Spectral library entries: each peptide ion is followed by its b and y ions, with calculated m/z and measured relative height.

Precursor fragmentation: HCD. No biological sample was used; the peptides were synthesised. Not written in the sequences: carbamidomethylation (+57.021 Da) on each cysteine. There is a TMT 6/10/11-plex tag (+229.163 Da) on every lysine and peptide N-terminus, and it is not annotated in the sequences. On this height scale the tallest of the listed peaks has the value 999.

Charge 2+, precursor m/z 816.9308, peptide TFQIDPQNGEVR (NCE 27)
274.187|100 (y2), 331.218|50 (b1), 799.406|999 (y7), 834.456|849 (b5)

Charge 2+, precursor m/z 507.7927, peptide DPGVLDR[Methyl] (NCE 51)
189.135|999 (y1), 304.162|50 (y2), 345.197|569 (b1), 417.246|30 (y3), 442.250|60 (b2), 499.271|410 (b3), 516.314|20 (y4), 573.336|50 (y5), 598.340|120 (b4), 670.388|380 (y6),
711.424|10 (b5)

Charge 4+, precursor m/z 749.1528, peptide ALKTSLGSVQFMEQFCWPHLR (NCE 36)
175.119|140 (y1), 213.135|20 (y3^2), 261.661|30 (y4^2), 288.203|50 (y2), 301.207|40 (b1), 386.278|40 (b3^2), 414.291|30 (b2), 425.262|70 (y3), 436.802|30 (b4^2), 480.318|150 (b5^2),
522.315|470 (y4), 536.860|140 (b6^2), 565.371|320 (b7^2), 608.887|959 (b8^2), 658.421|480 (b9^2), 708.394|190 (y5), 722.450|999 (b10^2), 771.549|30 (b3), 795.985|230 (b11^2), 861.505|40 (b12^2),
868.425|260 (y6), 926.026|70 (b13^2), 959.629|30 (b5), 990.055|20 (b14^2), 1015.493|210 (y7), 1072.713|20 (b6), 1129.734|30 (b7), 1143.552|130 (y8), 1216.767|50 (b8), 1272.594|150 (y9),
1315.835|40 (b9), 1403.635|80 (y10), 1443.894|20 (b10)

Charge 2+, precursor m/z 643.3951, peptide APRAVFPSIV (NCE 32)
118.086|40 (y1), 231.170|190 (y2), 301.207|250 (b1), 318.202|20 (y3), 362.737|80 (b5^2), 415.255|280 (y4), 436.271|300 (b6^2), 484.798|240 (b7^2), 528.314|869 (b8^2), 554.361|20 (b3),
562.324|90 (y5), 584.856|999 (b9^2), 625.398|20 (b4), 724.467|50 (b5), 871.535|170 (b6), 985.583|140 (y9), 1055.620|170 (b8), 1168.704|20 (b9)

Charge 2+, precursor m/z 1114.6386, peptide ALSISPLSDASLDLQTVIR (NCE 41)
175.119|370 (y1), 288.203|70 (y2), 301.207|969 (b1), 414.291|619 (b2), 488.319|90 (y4), 501.323|999 (b3), 614.407|240 (b4), 616.378|50 (y5), 701.440|320 (b5), 729.462|579 (y6),
844.489|40 (y7), 911.576|60 (b7), 957.573|10 (y8), 1044.605|20 (y9), 1113.635|40 (b9), 1115.642|190 (y10), 1184.672|20 (b10), 1230.669|20 (y11), 1271.704|10 (b11), 1317.701|20 (y12),
1527.838|50 (y14), 1614.870|30 (y15)

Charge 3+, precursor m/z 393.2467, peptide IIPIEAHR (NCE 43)
156.593|40 (y2^2), 175.119|350 (y1), 312.178|70 (y2), 343.254|999 (b1), 383.215|180 (y3), 456.338|979 (b2), 512.258|220 (y4), 553.391|10 (b3), 625.342|50 (y5), 722.394|10 (y6)

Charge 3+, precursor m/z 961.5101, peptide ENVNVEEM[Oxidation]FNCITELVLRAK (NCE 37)
302.211|59 (y3^2), 359.213|588 (b1), 376.276|529 (y1), 408.287|59 (y5^2), 447.313|411 (y2), 464.829|529 (y6^2), 473.256|823 (b2), 529.350|118 (y7^2), 572.324|646 (b3), 579.874|118 (y8^2),
603.414|118 (y3), 636.416|176 (y9^2), 686.367|999 (b4), 716.498|176 (y4), 773.453|235 (y11^2), 785.435|764 (b5), 815.566|176 (y5), 846.987|176 (y12^2), 914.478|588 (b6), 928.651|235 (y6),
1043.521|588 (b7), 1057.693|118 (y7), 1158.741|470 (y8), 1190.556|59 (b8), 1271.825|176 (y9), 1431.855|118 (y10), 1545.898|59 (y11)

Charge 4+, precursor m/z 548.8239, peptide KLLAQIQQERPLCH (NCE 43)
156.077|999 (y1), 294.218|240 (b1^2), 316.107|120 (y2), 350.760|440 (b2^2), 407.302|699 (b3^2), 429.191|10 (y3), 442.820|639 (b4^2), 506.850|719 (b5^2), 526.244|90 (y4), 556.350|60 (b10^3),
563.392|110 (b6^2), 587.428|70 (b1), 588.701|30 (b11^3), 626.396|30 (b12^3), 627.421|90 (b7^2), 682.345|20 (y5), 691.450|30 (b8^2), 700.512|40 (b2), 755.971|20 (b9^2), 811.388|30 (y6),
813.596|40 (b3), 884.633|60 (b4), 939.447|50 (y7), 1012.692|40 (b5), 1067.505|50 (y8), 1180.589|20 (y9)

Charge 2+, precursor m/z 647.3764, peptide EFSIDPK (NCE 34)
359.213|130 (b1), 376.276|40 (y1), 473.328|999 (y2), 506.281|40 (b2), 588.355|20 (y3), 593.313|40 (b3), 706.397|20 (b4), 788.472|10 (y5), 821.424|280 (b5), 935.540|10 (y6)

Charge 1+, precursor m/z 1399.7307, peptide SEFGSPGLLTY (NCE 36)
182.081|10 (y1), 283.129|60 (y2), 317.202|320 (b1), 446.245|999 (b2), 593.313|569 (b3), 650.335|909 (b4), 663.371|80 (y6), 737.367|959 (b5), 834.419|40 (b6), 891.441|659 (b7),
1004.525|290 (b8), 1117.609|90 (b9), 1218.657|20 (b10)

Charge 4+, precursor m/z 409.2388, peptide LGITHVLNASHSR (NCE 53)
175.119|360 (y1), 200.109|80 (y3^2), 262.151|360 (y2), 343.254|509 (b1), 376.237|50 (b5^2), 399.210|110 (y3), 400.276|999 (b2), 486.242|60 (y4), 513.360|380 (b3), 557.279|40 (y5),
614.407|260 (b4), 671.322|30 (y6), 751.466|10 (b5), 784.406|10 (y7)

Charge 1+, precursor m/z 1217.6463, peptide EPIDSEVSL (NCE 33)
219.134|10 (y2), 359.213|999 (b1), 456.266|150 (b2), 569.350|220 (b3), 684.377|879 (b4), 771.409|150 (b5), 859.441|110 (y8), 900.451|549 (b6), 999.520|270 (b7), 1086.552|110 (b8)

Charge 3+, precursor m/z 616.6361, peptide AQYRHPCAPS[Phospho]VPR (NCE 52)
175.119|999 (y1), 272.172|500 (y2), 301.207|619 (b1), 371.240|80 (y3), 374.719|250 (b4^2), 429.266|919 (b2), 443.248|150 (b5^2), 491.775|80 (b6^2), 571.790|150 (b7^2), 592.329|290 (b3),
748.430|100 (b4)